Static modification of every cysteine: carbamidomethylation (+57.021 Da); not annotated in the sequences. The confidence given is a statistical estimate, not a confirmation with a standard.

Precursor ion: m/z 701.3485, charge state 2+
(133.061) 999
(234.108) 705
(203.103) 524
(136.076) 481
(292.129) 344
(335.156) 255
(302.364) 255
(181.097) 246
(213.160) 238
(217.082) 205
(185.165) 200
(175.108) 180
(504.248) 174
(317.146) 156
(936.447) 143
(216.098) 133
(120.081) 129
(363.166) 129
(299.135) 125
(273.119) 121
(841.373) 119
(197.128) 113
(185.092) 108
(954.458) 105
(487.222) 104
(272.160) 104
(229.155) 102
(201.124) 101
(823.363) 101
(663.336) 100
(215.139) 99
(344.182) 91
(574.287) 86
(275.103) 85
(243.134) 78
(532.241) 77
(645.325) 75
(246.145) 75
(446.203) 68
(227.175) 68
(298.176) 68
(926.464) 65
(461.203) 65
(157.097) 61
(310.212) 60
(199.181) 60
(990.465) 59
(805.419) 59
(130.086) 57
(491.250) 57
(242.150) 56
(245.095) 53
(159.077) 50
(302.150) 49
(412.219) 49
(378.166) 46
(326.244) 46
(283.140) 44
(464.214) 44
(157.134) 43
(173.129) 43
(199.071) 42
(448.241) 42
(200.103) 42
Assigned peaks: y1 +N 133.061, y2 +T 234.108, y3 +T 335.156, y4 +I 448.241, b2 +YQ 292.129, b3 +A 363.166, b4 +T 464.214, b7 +FTE 841.373, b8 +L 954.458, y2-18 216.098, y2-17 217.082, y3-18 317.146, b2-17 275.103, b4-18 446.203, b7-18 823.363, b8-18 936.447, a8 926.464, internal TT-28 175.108, internal TT-18 185.092, internal IT-18 197.128, internal LI-28 199.181, internal QA 200.103, internal TT 203.103, internal IT 215.139, internal LI 227.175, internal EL 243.134, internal TEL 344.182, internal FTE 378.166, internal FTEL 491.250, immonium F 120.081, immonium Y 136.076
Top hit: YQATFTELITTN
Match confidence: 0.99
Mods: none
Error: +0.1 ppm
Precursor neutral mass: 1400.682 Da
Order not fixed by the main ion series: Y1-Q2, F5-E7

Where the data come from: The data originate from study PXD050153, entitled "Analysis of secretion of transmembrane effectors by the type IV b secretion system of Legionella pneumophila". The sample originates from Legionella pneumophila. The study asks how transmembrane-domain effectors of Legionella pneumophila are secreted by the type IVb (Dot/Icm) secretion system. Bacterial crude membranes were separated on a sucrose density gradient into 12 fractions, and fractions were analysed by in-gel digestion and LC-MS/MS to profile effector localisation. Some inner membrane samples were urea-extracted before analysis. Digestion protease: trypsin. Fragment spectra were generated by HCD and measured on Q Exactive.